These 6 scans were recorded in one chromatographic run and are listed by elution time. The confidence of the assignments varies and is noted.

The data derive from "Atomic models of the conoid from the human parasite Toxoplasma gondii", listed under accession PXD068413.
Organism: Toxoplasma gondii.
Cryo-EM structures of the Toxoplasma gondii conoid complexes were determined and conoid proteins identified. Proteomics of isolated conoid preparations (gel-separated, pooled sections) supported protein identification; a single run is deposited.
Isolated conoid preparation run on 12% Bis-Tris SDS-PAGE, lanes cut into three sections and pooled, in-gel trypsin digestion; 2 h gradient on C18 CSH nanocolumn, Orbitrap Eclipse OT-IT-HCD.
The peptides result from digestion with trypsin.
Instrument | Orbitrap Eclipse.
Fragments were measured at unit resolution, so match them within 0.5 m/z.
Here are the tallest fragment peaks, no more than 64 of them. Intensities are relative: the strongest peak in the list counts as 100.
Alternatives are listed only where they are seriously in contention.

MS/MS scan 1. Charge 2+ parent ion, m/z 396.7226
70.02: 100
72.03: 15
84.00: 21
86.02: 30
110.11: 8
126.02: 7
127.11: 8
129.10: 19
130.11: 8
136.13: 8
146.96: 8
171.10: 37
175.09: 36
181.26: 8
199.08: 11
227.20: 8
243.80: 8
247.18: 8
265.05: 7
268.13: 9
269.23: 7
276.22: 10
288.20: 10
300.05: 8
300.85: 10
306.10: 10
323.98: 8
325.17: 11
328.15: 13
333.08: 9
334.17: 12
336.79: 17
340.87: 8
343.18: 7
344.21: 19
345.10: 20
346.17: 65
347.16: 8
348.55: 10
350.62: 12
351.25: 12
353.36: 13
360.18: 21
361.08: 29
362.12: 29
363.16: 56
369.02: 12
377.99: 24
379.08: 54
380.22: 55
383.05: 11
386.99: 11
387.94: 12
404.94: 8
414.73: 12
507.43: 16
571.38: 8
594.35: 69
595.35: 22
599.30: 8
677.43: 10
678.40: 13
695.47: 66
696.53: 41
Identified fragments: 171.10: a2, 175.09: y1, 181.26: b2-H2O, 199.08: b2, 268.13: b3-H2O, 343.18: y3-NH3, 360.18: y3, 387.94: p-H2O++, 507.43: y4, 594.35: y5, 595.35: y5 M+1, 677.43: y6-H2O, 678.40: y6-NH3, 695.47: y6
Shortlist: {"PTSFGKR": "90%"}
Mods: none; Monoisotopic mass: 791.4290 Da; Intensity explained: 27%

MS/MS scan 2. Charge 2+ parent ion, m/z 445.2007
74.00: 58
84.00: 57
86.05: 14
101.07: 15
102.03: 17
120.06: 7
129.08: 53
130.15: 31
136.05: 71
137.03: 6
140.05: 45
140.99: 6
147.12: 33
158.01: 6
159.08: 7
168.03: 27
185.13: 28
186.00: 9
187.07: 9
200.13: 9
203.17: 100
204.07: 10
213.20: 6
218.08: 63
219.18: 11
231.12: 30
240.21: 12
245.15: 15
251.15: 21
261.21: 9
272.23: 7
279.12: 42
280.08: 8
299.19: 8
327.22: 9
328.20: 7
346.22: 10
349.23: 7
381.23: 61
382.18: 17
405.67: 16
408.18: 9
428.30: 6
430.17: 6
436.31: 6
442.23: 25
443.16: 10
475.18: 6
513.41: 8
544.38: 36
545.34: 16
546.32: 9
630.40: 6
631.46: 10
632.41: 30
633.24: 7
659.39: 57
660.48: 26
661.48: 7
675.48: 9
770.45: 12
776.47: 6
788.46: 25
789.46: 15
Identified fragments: 74.00: a1, 129.08: y1-H2O, 136.05: imm. Y, 147.12: y1, 200.13: y2-H2O, 203.17: a2, 213.20: b2-H2O, 218.08: y2, 231.12: b2, 346.22: b3, 381.23: y3, 382.18: y3 M+1, 436.31: p-H2O++, 544.38: y4, 545.34: y4 M+1, 659.39: y5, 660.48: y5 M+1, 770.45: y6-H2O, 788.46: y6, 789.46: y6 M+1
Shortlist: {"TEDYYAK": "98%"}
Mods: none; Monoisotopic mass: 888.3865 Da; Intensity explained: 53%

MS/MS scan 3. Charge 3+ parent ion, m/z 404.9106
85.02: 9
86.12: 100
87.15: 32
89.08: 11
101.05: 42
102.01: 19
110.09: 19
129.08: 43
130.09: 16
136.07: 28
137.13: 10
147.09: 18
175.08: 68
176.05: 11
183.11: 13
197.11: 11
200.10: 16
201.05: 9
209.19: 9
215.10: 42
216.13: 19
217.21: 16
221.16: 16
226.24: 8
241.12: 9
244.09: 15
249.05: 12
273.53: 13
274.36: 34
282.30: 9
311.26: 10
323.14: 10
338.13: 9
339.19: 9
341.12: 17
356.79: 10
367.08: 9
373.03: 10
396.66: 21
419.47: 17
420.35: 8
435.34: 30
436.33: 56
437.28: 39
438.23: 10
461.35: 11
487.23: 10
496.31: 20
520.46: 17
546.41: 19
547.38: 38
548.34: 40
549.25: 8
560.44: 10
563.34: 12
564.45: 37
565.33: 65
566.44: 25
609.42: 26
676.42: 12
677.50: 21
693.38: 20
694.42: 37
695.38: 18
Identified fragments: nothing assigned
Shortlist: unassigned

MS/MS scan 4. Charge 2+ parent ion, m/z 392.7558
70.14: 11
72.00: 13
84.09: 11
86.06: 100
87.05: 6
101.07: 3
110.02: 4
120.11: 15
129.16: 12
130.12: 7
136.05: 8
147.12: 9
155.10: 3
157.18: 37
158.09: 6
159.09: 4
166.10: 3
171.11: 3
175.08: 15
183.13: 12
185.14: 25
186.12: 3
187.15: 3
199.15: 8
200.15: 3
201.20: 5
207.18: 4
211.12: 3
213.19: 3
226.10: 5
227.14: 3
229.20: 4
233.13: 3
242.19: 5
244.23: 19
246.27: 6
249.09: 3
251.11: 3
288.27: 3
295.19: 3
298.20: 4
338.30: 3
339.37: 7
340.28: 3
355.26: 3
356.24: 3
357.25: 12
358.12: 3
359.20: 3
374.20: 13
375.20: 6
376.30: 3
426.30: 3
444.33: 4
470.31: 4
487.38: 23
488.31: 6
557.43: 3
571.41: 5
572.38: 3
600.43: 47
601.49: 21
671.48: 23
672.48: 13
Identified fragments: nothing assigned
Shortlist: not identified

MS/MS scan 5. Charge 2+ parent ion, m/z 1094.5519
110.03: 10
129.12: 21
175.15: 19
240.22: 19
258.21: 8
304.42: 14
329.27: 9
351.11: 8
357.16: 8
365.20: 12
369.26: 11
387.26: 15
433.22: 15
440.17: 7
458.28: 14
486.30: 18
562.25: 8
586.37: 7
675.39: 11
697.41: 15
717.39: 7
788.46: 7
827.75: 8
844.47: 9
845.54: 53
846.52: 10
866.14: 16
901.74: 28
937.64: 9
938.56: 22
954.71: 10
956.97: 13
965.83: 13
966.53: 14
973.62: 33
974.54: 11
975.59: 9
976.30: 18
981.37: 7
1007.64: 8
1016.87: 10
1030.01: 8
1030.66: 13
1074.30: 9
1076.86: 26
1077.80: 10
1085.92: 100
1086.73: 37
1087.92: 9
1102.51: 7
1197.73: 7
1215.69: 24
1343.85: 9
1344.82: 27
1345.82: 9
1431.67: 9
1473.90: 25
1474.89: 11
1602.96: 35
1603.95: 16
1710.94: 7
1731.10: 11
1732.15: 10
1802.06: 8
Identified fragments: nothing assigned
Shortlist: unknown

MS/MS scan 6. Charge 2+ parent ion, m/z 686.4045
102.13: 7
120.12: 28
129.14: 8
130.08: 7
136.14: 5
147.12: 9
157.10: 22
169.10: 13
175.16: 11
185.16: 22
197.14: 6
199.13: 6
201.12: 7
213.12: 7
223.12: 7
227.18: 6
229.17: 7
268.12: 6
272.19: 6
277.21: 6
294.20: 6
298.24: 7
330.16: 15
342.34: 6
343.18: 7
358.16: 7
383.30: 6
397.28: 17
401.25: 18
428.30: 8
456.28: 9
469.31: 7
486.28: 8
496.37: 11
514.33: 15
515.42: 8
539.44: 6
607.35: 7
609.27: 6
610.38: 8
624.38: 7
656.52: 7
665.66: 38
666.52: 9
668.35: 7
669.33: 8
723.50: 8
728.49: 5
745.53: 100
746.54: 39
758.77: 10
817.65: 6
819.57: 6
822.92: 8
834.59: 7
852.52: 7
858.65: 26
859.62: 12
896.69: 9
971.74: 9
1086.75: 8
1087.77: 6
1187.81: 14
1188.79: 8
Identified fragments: 120.12: imm. F, 157.10: y1-H2O or a2, 175.16: y1, 185.16: b2, 272.19: y2-NH3, 383.30: b4-H2O, 401.25: b4, 496.37: b5-H2O, 514.33: b5, 728.49: y6-NH3, 745.53: y6, 746.54: y6 M+1, 819.57: b8-H2O, 858.65: y7, 859.62: y7 M+1, 971.74: y8, 1086.75: y9, 1087.77: y9 M+1, 1187.81: y10, 1188.79: y10 M+1
Shortlist: {"AITDLLPLFVNR": "95%"}
Mods: none; Monoisotopic mass: 1370.7922 Da; Intensity explained: 51%